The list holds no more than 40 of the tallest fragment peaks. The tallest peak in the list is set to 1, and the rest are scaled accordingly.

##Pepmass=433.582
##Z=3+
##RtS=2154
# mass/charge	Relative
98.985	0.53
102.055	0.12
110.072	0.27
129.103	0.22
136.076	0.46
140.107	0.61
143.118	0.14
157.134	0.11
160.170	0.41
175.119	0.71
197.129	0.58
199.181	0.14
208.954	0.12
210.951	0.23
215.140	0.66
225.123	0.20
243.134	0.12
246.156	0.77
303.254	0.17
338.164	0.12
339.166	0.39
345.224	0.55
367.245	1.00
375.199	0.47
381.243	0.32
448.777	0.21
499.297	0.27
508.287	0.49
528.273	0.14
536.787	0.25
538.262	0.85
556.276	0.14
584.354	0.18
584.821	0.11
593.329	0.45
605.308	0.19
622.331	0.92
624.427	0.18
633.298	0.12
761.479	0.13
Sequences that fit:
1) LLRK(prop)GHYAER, 90%
Species: Homo sapiens | Precursor neutral mass: 1297.724 Da
Interpreted peaks: 102.06: imm(E) | 110.07: imm(H) | 136.08: imm(Y) | 175.12: y1+ | 199.18: a2+ | 338.16: y5++ | 375.20: y3+ | 381.24: b6++ | 528.27: y8-NH3++ | 536.79: y8++ | 538.26: y4+ | 584.82: y9-NH3++ | 593.33: y9++ | 761.48: b6+

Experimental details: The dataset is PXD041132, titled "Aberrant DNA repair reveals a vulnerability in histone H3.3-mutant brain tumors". Sample organism: Homo sapiens. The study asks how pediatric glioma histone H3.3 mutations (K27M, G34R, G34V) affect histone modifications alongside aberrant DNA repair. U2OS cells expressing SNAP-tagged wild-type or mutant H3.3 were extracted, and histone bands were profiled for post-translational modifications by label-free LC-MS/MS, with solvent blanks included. Conditions of this sample: strain: U2OS; material: cells (histone gel bands from total extract). The digestion used trypsin. The instrument was Q Exactive HF, and the fragmentation method was HCD.